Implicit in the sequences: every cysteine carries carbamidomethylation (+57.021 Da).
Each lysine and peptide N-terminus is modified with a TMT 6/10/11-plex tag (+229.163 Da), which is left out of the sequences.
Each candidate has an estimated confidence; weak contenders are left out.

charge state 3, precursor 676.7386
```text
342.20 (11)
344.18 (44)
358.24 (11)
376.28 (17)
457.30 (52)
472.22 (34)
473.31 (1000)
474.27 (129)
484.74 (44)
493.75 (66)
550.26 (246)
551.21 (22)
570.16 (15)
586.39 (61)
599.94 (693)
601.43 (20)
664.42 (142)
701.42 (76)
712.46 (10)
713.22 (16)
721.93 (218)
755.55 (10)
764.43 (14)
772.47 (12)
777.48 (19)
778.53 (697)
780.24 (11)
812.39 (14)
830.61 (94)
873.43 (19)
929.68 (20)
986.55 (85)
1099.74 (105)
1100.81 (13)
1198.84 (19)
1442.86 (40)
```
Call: SLNLDTLLVEDLPK (prob. 99%)
Chemical formula: C86[13C]8H160N18[15N]2O28
Error: +1.0 ppm
Explained intensity: 91%
Bonds covered: 7 of 13
Protein match: Small nuclear ribonucleoprotein Sm D1 (PAPYR_10527, A0ABQ8UAQ5)
Position in protein: 331-344
Precursor neutral mass: 2027.194 Da
Residues whose order the peaks leave open: S1-D5, T6-L7, P13-K14
Peaks accounted for:
y(2) 473.31
b(12)(2+) 778.53
b(9)(2+) 599.94
b(8)(2+) 550.26
b(11)(2+) 721.93
b(10)(2+) 664.42
y(2) isotope 474.27
b(8) 1099.74
y(5) 830.61
b(7) 986.55
y(4) 701.42
b(7)(2+) 493.75
y(3) 586.39
b(7)-18(2+) 484.74
b(11) 1442.86
b(8) isotope 1100.81
b(5) 772.47

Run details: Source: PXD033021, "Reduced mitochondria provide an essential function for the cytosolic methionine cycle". The sample analysed here came from Paratrimastix pyriformis. Experimental condition: material: cells; tmt channels: differential centrifugation subcellular fractions (LOPIT). Proteins were digested with trypsin. Fragmentation by CID; spectra measured on Orbitrap Fusion. MS2 resolution: low (0.5 m/z tolerance).